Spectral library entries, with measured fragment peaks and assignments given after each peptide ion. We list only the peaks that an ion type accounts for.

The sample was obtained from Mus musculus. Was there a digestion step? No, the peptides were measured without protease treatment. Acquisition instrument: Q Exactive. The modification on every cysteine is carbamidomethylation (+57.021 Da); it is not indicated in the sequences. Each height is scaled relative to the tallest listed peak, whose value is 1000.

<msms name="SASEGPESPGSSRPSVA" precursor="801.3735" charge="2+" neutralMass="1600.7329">
<masses>131.08 155.08 159.08 185.09 187.11 199.07 199.11 217.08 227.10 228.10 246.11 274.10 284.12 284.16 296.12 314.13 357.14 371.16 373.21 414.16 432.17 605.30 605.79 616.34 640.25 658.27 703.38 727.28 745.30 760.39 792.87 857.45 944.48 1170.57 1227.60</masses>
<heights>47 38 80 47 32 54 28 67 137 33 42 37 45 31 28 84 55 33 36 49 35 32 28 50 28 30 37 61 36 68 37 1000 332 470 303</heights>
<assignment>"a2" "int(GP)" "b2" "int(SP)" "int(SV)" "int(SE-H2O)" "int(PE-CO)" "int(SE)" "int(PE)" "b3-H2O" "b3" "int(SEG)" "int(EGP)" "int(PSV)" "int(PES-H2O)" "int(PES)" "b4-H2O" "int(SEGP)" "y4" "b5-H2O" "b5" "y13-H2O^2+" "y13-NH3^2+" "y6" "b7-H2O" "b7" "y7" "b8-H2O" "b8" "y8" "p-NH3^2+" "y9" "y10" "y12" "y13"</assignment>
</msms>
Match confidence: 99%

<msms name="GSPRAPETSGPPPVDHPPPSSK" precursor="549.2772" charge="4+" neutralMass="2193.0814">
<masses>110.07 117.07 127.09 129.10 145.06 155.08 169.10 227.10 234.15 409.21 506.26 515.29 546.27 594.32 612.33 643.32 667.35 684.01 695.34 749.39 750.38 778.38 779.37 796.39 922.43 940.43 1060.55 1139.57 1157.59 1254.65 1311.66 1398.70</masses>
<heights>95 95 113 180 146 114 45 38 40 68 42 112 102 35 541 49 51 42 188 68 63 73 47 198 37 66 498 66 1000 918 135 125</heights>
<assignment>"imm. H" "a2" "int(GP-CO)" "y1-H2O" "b2" "int(GP)" "int(AP)" "int(PE)" "y2" "int(PPVD)" "int(PPPVD)" "y5" "int(PPVDH)" "y6-H2O" "y6" "int(PPPVDH)" "a7" "y20^3+" "b7" "y7" "y15^2+" "b8-H2O" "b8-NH3" "b8" "b10-H2O" "b10" "y10" "y11-H2O" "y11" "y12" "y13" "y14"</assignment>
</msms>
Match confidence: 99%